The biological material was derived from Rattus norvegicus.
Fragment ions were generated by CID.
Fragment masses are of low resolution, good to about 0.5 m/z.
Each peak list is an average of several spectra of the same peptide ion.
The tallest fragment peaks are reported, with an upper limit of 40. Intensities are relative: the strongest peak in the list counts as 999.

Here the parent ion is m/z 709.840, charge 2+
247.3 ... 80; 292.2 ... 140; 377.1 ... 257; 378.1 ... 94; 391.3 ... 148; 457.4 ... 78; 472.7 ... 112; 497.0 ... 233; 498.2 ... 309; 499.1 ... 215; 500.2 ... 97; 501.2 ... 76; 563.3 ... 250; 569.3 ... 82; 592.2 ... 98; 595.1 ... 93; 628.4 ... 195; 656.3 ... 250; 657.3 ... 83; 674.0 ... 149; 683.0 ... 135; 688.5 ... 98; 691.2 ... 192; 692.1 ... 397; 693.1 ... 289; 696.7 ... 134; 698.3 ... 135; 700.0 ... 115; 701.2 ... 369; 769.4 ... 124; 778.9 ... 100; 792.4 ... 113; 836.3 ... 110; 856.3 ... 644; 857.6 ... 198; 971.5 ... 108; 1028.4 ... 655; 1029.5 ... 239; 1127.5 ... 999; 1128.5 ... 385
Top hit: YKVGDSLSFSC(cam)R
ID confidence: 99%
Other candidates: none close
Chemical formula: C61H95N17O20S; Residues the ladder does not order: F9-R12
What each peak is: y4 569.3 | y5 +S 656.3 | y6 +L 769.4 | y7 +S 856.3 | y8 +D 971.5 | y9 +G 1028.4 | y10 +V 1127.5 | y11++ +K 628.4 | b2 +YK 292.2 | b3 +V 391.3 | b5 +GD 563.3 | precursor-H2O++ 701.2 | y5 13C 657.3 | y9 13C 1029.5 | y10 13C 1128.5